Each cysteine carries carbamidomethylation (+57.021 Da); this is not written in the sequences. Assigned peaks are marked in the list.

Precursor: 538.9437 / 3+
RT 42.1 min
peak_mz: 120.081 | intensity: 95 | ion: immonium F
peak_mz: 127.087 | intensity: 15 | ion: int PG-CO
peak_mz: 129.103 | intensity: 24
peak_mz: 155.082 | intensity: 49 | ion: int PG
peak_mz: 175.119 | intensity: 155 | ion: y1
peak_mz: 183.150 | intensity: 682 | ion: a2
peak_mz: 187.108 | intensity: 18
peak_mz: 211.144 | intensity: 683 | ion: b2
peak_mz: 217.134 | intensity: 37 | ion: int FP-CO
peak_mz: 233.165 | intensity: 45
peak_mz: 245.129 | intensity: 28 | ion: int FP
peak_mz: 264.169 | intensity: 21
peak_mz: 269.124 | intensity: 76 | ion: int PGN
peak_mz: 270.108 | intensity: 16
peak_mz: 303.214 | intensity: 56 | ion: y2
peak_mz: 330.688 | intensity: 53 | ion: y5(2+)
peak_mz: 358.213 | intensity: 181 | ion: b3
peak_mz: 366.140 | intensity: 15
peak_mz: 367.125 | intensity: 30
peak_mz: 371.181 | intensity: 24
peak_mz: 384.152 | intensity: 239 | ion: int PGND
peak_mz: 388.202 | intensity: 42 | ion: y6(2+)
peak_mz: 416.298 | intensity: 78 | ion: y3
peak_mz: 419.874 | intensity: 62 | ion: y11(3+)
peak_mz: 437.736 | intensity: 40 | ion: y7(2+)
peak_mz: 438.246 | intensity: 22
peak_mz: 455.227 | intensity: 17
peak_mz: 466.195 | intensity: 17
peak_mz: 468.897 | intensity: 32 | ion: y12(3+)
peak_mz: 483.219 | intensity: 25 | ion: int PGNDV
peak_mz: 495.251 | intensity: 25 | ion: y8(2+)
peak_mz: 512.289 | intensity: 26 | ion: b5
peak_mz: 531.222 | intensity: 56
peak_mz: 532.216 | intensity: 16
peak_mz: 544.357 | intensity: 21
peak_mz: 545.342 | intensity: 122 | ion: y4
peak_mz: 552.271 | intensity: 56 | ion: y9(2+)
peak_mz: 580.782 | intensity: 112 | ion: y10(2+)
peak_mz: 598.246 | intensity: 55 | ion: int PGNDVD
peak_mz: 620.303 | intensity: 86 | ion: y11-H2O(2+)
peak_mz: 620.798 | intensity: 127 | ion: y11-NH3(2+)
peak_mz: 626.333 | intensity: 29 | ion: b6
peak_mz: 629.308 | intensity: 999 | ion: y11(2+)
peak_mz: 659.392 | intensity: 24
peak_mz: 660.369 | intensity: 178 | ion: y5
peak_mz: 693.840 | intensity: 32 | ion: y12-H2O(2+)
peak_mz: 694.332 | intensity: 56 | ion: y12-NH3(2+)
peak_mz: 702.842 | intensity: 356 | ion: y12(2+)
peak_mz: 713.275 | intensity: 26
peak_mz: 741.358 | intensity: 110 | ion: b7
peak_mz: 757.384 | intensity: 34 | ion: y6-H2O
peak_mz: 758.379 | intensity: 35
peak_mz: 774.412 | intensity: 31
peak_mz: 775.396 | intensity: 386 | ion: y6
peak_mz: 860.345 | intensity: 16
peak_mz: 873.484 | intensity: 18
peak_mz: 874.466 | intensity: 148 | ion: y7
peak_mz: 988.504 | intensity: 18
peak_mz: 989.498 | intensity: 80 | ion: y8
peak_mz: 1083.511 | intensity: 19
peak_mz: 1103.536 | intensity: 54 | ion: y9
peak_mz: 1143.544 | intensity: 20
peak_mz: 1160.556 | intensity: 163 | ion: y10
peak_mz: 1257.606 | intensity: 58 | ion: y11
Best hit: PLFPGNDVDDQ(deam)LKR, 99%
Error: +2.7 ppm
Intensity explained: 92%
Backbone bonds with an ion: 12 of 13
Source protein: Cyclin-dependent kinase 5 (CDK5, Q00535)
Residues: 201-214
Precursor neutral mass: 1613.809 Da
Residues the ladder does not order: P1-L2

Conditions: The sample was prepared from Homo sapiens. Peptides were produced with trypsin as the protease. Fragmented by HCD.